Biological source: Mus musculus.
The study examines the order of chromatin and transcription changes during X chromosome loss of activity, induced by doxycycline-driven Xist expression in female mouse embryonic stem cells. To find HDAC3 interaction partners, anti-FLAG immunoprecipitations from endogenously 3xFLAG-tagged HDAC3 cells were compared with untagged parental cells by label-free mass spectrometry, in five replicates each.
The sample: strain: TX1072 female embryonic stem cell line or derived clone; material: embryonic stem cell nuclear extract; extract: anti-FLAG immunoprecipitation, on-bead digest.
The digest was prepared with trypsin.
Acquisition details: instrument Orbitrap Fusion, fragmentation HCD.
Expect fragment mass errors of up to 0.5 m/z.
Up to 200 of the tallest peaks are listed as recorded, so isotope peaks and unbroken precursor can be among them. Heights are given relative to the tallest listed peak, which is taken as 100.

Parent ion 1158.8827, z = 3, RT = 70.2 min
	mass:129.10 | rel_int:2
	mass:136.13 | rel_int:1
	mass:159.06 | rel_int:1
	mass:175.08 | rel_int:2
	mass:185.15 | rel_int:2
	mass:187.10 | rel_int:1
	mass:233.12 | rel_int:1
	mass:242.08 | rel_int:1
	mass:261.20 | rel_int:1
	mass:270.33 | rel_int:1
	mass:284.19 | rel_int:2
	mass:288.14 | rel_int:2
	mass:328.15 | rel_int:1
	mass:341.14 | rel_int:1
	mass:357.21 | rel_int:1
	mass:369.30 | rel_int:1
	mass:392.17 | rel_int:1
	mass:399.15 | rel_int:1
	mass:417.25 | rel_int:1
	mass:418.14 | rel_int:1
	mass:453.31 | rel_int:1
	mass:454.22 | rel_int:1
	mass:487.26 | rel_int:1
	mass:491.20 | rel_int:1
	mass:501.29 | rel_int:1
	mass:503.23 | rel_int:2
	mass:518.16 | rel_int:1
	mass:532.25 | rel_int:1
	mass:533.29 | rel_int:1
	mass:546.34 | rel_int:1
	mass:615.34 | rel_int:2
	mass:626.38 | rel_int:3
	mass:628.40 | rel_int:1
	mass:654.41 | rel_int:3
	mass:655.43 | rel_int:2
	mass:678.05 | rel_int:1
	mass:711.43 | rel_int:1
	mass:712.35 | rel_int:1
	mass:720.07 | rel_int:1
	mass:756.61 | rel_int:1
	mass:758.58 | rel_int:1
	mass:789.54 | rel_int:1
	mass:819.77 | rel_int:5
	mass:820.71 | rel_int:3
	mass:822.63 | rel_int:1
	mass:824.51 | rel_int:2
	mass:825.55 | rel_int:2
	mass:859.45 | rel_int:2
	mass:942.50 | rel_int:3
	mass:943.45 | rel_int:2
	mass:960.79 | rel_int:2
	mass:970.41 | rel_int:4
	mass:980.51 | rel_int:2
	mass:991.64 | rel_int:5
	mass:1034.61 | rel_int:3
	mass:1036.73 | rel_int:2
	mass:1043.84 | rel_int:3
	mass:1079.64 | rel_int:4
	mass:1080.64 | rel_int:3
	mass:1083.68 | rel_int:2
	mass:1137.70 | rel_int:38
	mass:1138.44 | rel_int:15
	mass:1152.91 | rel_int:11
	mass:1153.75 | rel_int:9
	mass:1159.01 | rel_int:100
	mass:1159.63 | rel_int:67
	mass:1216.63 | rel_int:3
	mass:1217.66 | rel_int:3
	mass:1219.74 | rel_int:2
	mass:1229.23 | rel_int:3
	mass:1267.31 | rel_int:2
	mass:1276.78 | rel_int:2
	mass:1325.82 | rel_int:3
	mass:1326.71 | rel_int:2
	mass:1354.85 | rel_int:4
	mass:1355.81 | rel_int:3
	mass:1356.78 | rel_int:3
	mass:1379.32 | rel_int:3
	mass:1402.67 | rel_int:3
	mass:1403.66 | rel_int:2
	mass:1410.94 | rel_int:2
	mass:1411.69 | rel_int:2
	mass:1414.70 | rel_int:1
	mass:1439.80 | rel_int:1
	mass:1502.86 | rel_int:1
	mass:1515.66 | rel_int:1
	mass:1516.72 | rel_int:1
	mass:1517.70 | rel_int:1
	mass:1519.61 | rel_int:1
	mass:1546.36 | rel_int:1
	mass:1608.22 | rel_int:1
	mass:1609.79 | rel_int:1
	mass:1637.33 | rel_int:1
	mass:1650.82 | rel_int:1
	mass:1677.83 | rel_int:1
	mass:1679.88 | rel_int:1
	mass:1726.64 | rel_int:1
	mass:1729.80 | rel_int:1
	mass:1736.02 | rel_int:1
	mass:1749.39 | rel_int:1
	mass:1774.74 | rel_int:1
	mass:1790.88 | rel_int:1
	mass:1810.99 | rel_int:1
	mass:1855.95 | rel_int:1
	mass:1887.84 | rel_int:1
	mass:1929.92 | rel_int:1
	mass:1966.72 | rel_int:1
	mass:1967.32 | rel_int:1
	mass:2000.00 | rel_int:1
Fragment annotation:
175.08 y1 +R
288.14 y2 +L
1276.78 y19(2+)
991.64 y23(3+)
261.20 b2 +YP
503.23 b4 +IE
1138.44 b10
1439.80 b12 +WD
1036.73 b17(2+)
270.33 y2-18
824.51 y6-18
233.12 a2
1152.91 precursor-18(3+)
159.06 W immonium
Plausible peptides: {"YPIEHGIITNWDDM(+15.99)EKIWHHTFYN(+0.98)ELR": "90%"}
Chemical formula: C160H224N40O46S